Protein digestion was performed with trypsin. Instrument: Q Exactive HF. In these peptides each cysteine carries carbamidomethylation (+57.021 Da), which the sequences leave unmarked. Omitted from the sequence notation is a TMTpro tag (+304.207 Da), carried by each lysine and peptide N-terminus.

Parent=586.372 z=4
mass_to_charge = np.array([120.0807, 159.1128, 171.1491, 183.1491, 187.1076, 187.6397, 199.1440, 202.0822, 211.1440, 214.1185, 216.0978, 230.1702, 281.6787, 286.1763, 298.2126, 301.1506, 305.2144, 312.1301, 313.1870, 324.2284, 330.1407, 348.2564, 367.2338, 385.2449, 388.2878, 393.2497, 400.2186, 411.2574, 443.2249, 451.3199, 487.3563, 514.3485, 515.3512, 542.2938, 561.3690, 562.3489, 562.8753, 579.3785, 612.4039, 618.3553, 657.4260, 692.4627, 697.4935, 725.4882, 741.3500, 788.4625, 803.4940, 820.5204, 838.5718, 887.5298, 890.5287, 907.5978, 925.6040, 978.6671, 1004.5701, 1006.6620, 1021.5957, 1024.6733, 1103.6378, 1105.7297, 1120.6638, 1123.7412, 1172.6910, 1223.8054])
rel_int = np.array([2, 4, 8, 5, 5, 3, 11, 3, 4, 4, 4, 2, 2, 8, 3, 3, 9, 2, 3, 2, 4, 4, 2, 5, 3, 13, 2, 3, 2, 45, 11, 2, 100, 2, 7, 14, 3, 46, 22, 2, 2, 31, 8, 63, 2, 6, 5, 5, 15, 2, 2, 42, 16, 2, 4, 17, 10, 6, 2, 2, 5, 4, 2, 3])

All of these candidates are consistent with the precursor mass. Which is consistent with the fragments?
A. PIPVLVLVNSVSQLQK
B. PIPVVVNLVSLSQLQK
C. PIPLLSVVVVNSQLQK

Choice C (PIPLLSVVVVNSQLQK). The b and y ions that match come to 6 for A, 6 for B and 13 for C.

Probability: 0.99
Fragment assignments: 159.1128 is internal SV-CO, 171.1491 is internal VV-CO, 183.1491 is internal IP-CO, 187.1076 is internal SV, 199.1440 is internal VV, 202.0822 is internal NS, 211.1440 is internal IP, 214.1185 is internal VN, 216.0978 is internal SQ, 281.6787 is y(2)-NH3++, 286.1763 is internal SVV, 298.2126 is internal VVV, 301.1506 is internal VNS, 305.2144 is tag ion, 312.1301 is internal NSQ-H2O, 313.1870 is internal VVN, 324.2284 is internal IPL, 330.1407 is internal NSQ, 385.2449 is internal SVVV, 400.2186 is internal VVNS, 411.2574 is internal PLLS, 443.2249 is internal NSQL, 451.3199 is y(1)+, 487.3563 is a(2)+, 515.3512 is b(2)+, 561.3690 is y(2)-H2O+, 562.3489 is y(2)-NH3+, 579.3785 is y(2)+, 612.4039 is b(3)+, 692.4627 is y(3)+, 697.4935 is a(4)+, 725.4882 is b(4)+, 803.4940 is y(4)-NH3+, 820.5204 is y(4)+, 838.5718 is b(5)+, 890.5287 is y(5)-NH3+, 907.5978 is b(6)-H2O+, 925.6040 is b(6)+, 1004.5701 is y(6)-NH3+, 1006.6620 is b(7)-H2O+, 1021.5957 is y(6)+, 1024.6733 is b(7)+, 1103.6378 is y(7)-NH3+, 1105.7297 is b(8)-H2O+, 1120.6638 is y(7)+, 1123.7412 is b(8)+